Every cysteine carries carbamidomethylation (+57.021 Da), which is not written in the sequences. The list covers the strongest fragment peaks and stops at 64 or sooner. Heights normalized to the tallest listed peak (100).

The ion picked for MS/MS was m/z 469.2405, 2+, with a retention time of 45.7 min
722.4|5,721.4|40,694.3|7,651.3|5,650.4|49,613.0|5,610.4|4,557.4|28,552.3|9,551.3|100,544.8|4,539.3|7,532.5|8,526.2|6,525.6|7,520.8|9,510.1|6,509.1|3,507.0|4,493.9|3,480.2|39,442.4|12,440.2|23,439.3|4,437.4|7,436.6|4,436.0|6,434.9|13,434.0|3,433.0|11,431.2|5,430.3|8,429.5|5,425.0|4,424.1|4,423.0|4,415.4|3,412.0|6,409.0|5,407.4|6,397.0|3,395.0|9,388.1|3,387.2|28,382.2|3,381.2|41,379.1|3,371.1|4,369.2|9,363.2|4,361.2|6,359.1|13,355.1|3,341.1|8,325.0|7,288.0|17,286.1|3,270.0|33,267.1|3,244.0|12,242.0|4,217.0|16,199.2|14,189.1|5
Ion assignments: 244.0 (y2), 381.2 (y3), 480.2 (y4), 551.3 (y5), 650.4 (y6), 721.4 (y7), 217.0 (b2), 288.0 (b3), 387.2 (b4), 557.4 (b6), 694.3 (b7), 363.2 (y3-H2O), 199.2 (b2-H2O), 270.0 (b3-H2O), 440.2 (b5-H2O), 539.3 (b6-H2O), 189.1 (a2), 359.1 (a4), 382.2 (y3+i), 388.1 (b4+i), 552.3 (y5+i), 651.3 (y6+i), 722.4 (y7+i)
Likeliest peptide: DTAVAVHPQ - firm, 99%
Modified residues: none | Mass error: -0.1 ppm | Share of listed intensity explained: 68% | Backbone bonds with an ion: 6 of 8 | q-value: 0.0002 | Protein: Valine--tRNA ligase (vas2, O75005) | Location: 337-345 | Protein's organism: Schizosaccharomyces pombe | Neutral mass: 936.466 Da | Residues whose order the peaks leave open: D1-T2, P8-Q9

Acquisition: The sample material stems from Schizosaccharomyces pombe OY26. Sample conditions: strain: oy26; material: whole cell lysate; extract: in-gel digest with AspN. Enzyme used for proteolysis: Asp-N. MS/MS on LTQ Orbitrap Elite, fragmentation by CID. Fragments were measured at unit resolution, so match them within 0.5 m/z.